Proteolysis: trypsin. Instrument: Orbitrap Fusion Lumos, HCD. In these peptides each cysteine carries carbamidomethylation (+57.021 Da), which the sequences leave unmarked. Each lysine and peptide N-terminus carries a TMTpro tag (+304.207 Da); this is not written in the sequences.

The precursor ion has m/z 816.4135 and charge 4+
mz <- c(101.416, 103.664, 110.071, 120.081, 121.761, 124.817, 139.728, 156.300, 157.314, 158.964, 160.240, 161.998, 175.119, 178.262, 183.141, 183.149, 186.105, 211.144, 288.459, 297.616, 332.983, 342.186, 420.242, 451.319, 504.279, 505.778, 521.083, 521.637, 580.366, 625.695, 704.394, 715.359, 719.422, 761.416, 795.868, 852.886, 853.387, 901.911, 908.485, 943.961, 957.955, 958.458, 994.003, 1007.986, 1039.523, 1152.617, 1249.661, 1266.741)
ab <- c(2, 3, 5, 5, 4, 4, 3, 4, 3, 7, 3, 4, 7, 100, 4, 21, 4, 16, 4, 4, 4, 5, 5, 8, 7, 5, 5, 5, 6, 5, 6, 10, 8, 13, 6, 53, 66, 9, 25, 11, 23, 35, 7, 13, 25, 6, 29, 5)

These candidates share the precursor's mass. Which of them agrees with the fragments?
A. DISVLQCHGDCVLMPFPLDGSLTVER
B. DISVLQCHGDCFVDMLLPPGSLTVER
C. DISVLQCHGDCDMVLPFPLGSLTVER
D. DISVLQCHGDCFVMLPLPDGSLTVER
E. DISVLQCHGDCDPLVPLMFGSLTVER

E: DISVLQCHGDCDPLVPLMFGSLTVER. Totals of matched b and y ions: 7 for A, 7 for B, 8 for C, 7 for D and 13 for E.

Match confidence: high
Labelled peaks: 853.39 [b12++ 13C], 852.89 [b12++], 958.46 [b14++ 13C], 1249.66 [y11+], 1039.52 [y9+], 908.49 [y8+], 957.96 [b14++], 761.42 [y7+], 715.36 [b10++], 719.42 [b4+], 504.28 [y4+], 175.12 [y1+], 1152.62 [y10+], 704.39 [y6+], 420.24 [b1+], 342.19 [int PLM], 110.07 [imm. H], 120.08 [imm. F]